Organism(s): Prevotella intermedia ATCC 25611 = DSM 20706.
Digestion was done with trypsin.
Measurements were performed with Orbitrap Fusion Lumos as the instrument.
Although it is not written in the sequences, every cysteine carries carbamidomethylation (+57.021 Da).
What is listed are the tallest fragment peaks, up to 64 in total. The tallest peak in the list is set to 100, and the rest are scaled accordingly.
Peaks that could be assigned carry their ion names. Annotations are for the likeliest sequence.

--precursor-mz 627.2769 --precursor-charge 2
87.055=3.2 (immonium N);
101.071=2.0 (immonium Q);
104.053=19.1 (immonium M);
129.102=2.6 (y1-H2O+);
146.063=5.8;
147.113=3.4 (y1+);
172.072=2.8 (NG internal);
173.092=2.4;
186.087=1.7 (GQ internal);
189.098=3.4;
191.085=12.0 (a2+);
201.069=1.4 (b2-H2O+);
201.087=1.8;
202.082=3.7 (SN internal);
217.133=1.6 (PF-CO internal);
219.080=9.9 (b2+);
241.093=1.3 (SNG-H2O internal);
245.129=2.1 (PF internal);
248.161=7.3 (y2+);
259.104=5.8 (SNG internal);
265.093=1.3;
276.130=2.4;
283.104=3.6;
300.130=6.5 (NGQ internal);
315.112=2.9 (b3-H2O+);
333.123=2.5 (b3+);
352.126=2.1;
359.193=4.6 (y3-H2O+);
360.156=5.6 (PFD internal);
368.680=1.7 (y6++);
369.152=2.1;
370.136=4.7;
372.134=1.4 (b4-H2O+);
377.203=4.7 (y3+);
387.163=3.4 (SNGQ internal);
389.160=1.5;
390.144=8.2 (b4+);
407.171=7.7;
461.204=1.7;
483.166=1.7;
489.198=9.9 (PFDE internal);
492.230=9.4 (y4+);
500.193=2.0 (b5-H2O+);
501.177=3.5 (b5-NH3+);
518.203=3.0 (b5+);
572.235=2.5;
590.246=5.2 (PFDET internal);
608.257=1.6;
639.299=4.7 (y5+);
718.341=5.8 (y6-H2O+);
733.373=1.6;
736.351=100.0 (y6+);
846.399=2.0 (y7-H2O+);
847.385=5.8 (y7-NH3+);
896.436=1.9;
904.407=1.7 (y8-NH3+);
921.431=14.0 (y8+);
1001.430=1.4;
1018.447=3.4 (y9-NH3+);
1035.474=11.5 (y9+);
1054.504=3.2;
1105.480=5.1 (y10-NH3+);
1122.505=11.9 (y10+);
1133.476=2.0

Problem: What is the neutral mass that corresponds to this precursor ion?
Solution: Mass (neutral) 1252.539 Da, computed as (m/z − 1.00728) × 2.

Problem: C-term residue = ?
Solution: Lysine, i.e. K.

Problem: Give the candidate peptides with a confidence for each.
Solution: MSNGQPFDETK
Estimated probability: 0.99